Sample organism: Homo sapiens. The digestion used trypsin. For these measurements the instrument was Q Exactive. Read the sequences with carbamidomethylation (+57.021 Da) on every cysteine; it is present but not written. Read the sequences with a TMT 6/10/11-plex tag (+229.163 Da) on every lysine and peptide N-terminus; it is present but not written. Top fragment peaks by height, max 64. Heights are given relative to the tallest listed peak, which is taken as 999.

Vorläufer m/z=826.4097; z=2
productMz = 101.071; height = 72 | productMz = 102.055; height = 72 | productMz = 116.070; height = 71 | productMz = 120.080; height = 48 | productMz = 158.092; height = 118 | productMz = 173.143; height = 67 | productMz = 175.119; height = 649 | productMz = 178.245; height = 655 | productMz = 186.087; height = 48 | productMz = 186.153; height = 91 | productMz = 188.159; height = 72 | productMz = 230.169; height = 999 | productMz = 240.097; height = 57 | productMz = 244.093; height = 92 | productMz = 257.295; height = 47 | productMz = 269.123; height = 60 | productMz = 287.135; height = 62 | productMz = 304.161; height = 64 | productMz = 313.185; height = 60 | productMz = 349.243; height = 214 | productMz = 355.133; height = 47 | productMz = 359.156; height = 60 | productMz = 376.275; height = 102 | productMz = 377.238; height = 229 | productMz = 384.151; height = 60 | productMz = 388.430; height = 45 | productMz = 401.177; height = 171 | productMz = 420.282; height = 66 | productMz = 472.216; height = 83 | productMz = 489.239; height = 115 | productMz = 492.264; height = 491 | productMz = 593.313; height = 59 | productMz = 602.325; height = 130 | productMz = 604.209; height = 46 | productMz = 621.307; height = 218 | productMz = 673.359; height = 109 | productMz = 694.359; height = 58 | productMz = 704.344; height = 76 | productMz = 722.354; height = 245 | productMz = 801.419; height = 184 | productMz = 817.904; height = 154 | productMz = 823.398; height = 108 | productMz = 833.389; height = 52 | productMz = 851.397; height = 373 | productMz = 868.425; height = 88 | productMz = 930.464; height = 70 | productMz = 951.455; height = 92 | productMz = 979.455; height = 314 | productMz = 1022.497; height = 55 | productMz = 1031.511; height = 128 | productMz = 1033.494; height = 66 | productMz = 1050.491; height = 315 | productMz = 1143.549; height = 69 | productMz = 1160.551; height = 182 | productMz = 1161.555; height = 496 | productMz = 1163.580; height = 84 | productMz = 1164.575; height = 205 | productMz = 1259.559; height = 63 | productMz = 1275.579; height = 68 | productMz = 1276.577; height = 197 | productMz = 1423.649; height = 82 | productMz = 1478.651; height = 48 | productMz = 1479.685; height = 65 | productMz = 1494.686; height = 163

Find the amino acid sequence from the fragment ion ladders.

Since the precursor at m/z 826.4097 has charge 2+, its neutral mass is 1650.805 Da.

From the C-terminus, the y series, with water plus one proton (19.018) as its origin:
y1 175.119: +156.101 = R
y2 304.161: +129.042 = E
y4 489.239: +185.078 = a gap (could be A + N, or G + Q, in either order)
y5 602.325: +113.086 = L/I
y6 673.359: +71.034 = A
y7 801.419: +128.060 = Q
y8 930.464: +129.045 = E
y9 1031.511: +101.047 = T
y10 1160.551: +129.040 = E
y11 1275.579: +115.028 = D
Remainder from the last y ion to MH+: 376.23 = F with the terminal +229.16

b ions, from the N-terminus, starting at a proton (1.007):
b1 377.238: +376.231 = F with the terminal +229.16
b2 492.264: +115.026 = D
b3 621.307: +129.043 = E
b4 722.354: +101.047 = T
b5 851.397: +129.043 = E
b6 979.455: +128.058 = Q
b7 1050.491: +71.036 = A
b8 1163.580: +113.089 = L/I

That gives FDETEQAL<185.078>ER; these steps do not settle the rest. Mass does not tell L from I, so L stands for either.

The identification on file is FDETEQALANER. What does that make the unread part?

185.078 Da is AN, whose residues add up to 185.080.
The peptide's calculated mass is 1650.805 Da.

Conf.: 99%
Ion assignments: 230.169 (intact tag), 175.119 (y1), 492.264 (b2), 851.397 (b5), 1050.491 (b7), 979.455 (b6), 722.354 (b4), 377.238 (b1), 621.307 (b3), 349.243 (a1), 801.419 (y7), 1160.551 (y10), 401.177 (y3-NH3), 602.325 (y5), 1031.511 (y9), 158.092 (y1-NH3), 489.239 (y4), 673.359 (y6), 823.398 (a5), 244.093 (internal NE), 951.455 (a6), 1163.580 (b8), 472.216 (y4-NH3), 704.344 (b4-H2O), 102.055 (imm(E)), 101.071 (imm(Q)), 930.464 (y8), 1275.579 (y11), 304.161 (y2), 287.135 (y2-NH3), 359.156 (internal TEQ), 313.185 (internal QAL), 593.313 (a3), 694.359 (a4), 1022.497 (a7), 833.389 (b5-H2O), 186.087 (internal AN), 120.080 (imm(F))